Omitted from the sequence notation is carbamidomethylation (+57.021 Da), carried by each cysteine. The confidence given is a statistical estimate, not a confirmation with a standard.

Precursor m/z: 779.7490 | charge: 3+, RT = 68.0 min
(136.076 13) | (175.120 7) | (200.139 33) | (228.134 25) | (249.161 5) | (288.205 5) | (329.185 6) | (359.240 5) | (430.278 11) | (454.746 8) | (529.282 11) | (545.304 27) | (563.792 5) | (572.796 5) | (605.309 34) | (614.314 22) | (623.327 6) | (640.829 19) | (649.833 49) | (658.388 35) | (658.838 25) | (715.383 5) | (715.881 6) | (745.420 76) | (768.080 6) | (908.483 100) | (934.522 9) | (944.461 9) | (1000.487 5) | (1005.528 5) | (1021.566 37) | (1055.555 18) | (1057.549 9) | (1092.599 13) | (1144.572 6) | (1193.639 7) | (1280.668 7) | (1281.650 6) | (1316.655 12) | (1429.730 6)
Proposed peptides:
1. NLTETKQELSTALYSLDAALR, 99%
Elemental formula: C101H169N27O36
Precursor error: +1.2 ppm
Matched intensity: 87%
Residues the ladder does not order: N1-L2, E4-E8
Peak labels:
(136.076 13) <Imm-Y> | (175.120 7) <y1> | (200.139 33) <a2> | (228.134 25) <b2> | (249.161 5) <unassigned> | (288.205 5) <y2> | (329.185 6) <b3> | (359.240 5) <y3> | (430.278 11) <y4> | (454.746 8) <y8 2+> | (529.282 11) <b9 2+> | (545.304 27) <y5> | (563.792 5) <b10-H2O 2+> | (572.796 5) <b10 2+> | (605.309 34) <unassigned> | (614.314 22) <b11-H2O 2+> | (623.327 6) <b11 2+> | (640.829 19) <unassigned> | (649.833 49) <b12-H2O 2+> | (658.388 35) <y6> | (658.838 25) <b12 2+> | (715.383 5) <b13 2+> | (715.881 6) <b13 2+ isotope> | (745.420 76) <y7> | (768.080 6) <unassigned> | (908.483 100) <y8> | (934.522 9) <unassigned> | (944.461 9) <b8> | (1000.487 5) <unassigned> | (1005.528 5) <unassigned> | (1021.566 37) <y9> | (1055.555 18) <y19 2+> | (1057.549 9) <b9> | (1092.599 13) <y10> | (1144.572 6) <b10> | (1193.639 7) <y11> | (1280.668 7) <y12> | (1281.650 6) <unassigned> | (1316.655 12) <b12> | (1429.730 6) <b13>

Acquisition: Sampled organism(s): Schizosaccharomyces pombe. The sample: strain: h- cwf28-TAP::KanMX4; genotype: Cwf28 C-terminally TAP-tagged; material: tandem affinity purification eluate from cells; treatment: bait: Cwf28-TAP; medium: YE + 5S, 32 °C; extract: tandem affinity purification, tryptic digest. Proteins were cut into peptides with trypsin. Precursors were fragmented using HCD; instrument: LTQ Orbitrap Elite.